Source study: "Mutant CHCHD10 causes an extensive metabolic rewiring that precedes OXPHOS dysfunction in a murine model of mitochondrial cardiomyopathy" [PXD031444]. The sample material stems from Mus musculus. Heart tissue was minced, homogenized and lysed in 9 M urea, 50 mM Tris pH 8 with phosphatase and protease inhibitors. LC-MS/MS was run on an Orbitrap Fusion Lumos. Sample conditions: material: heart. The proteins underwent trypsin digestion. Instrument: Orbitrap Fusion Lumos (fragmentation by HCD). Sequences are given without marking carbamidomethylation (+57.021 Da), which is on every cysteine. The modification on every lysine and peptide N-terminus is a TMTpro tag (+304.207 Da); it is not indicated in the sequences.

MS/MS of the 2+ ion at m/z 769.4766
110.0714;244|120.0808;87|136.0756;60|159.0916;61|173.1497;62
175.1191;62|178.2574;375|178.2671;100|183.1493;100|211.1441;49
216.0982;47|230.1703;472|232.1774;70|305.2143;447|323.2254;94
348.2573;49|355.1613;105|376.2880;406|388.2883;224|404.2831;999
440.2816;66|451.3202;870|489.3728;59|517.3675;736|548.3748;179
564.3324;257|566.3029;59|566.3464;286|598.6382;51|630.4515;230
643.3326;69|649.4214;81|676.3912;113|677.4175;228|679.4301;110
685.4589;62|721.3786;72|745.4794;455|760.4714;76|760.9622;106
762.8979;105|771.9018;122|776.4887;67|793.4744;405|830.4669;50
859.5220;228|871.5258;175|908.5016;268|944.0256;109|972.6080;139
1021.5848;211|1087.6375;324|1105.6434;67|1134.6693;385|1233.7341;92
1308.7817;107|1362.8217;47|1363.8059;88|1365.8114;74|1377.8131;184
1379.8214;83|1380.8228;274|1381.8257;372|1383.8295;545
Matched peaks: b1 (404.2831), y1 (451.3202), b2 (517.3675), b4 (745.4794), cleaved tag (305.2143), a1 (376.2880), y4 (793.4744), y7 (1134.6693), b7 (1087.6375), y2 (566.3464), y5 (908.5016), b3 (630.4515), b5 (859.5220), y6 (1021.5848), b6 (972.6080), y3 (679.4301), precursor-NH3++ (760.9622), precursor-H2O++ (760.4714), a2 (489.3728)
Peptide: VLLDNLDK
P(correct): 99%
Other candidates: none found
Calculated mass: 1536.9372 Da
Error: +0.9 ppm
Matched intensity: 53%
Cleavages seen: 7 of 7
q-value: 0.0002
From protein: Mitochondrial inner membrane m-AAA protease component paraplegin (Spg7, Q3ULF4)
Position in protein: 717-724
Observed mass: 1536.939 Da